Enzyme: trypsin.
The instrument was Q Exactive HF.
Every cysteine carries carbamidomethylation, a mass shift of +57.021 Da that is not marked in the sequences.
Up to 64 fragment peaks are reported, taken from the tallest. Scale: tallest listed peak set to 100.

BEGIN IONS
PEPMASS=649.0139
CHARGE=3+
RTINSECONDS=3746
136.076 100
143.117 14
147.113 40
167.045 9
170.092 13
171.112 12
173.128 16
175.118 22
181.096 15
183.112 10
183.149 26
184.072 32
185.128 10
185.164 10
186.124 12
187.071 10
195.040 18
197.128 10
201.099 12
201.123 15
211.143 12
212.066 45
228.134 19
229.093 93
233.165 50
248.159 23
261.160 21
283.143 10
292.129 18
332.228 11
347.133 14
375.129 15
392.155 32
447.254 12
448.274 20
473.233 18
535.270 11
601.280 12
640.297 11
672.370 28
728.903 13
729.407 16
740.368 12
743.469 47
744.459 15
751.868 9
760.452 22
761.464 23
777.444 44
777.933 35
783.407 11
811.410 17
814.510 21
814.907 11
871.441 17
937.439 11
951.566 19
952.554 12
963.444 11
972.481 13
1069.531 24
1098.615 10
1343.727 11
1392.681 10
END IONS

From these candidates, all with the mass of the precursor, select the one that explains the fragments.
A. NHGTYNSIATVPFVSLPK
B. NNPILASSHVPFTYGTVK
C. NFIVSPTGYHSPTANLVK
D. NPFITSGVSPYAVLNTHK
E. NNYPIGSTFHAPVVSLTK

E, which is NNYPIGSTFHAPVVSLTK.

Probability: 0.99
Marked peaks:
| m/z | ion |
|---|---|
| 147.113 | y1 |
| 248.159 | y2 |
| 448.274 | y4 |
| 743.469 | y7 |
| 814.510 | y8 |
| 951.566 | y9 |
| 1098.615 | y10 |
| 1343.727 | y13 |
| 672.370 | y13^2 |
| 728.903 | y14^2 |
| 777.444 | y15^2 |
| 229.093 | b2 |
| 392.155 | b3 |
| 212.066 | b2-NH3 |
| 375.129 | b3-NH3 |
| 740.368 | b14-H2O^2 |
| 201.099 | a2 |
| 143.117 | internal-IG-CO |
| 171.112 | internal-IG |
| 173.128 | internal-SL-CO |
| 183.112 | internal-SL-H2O |
| 183.149 | internal-PI-CO |
| 197.128 | internal-PV |
| 201.123 | internal-SL |
| 211.143 | internal-PI |
| 136.076 | Y immonium |
| 729.407 | y14^2+i |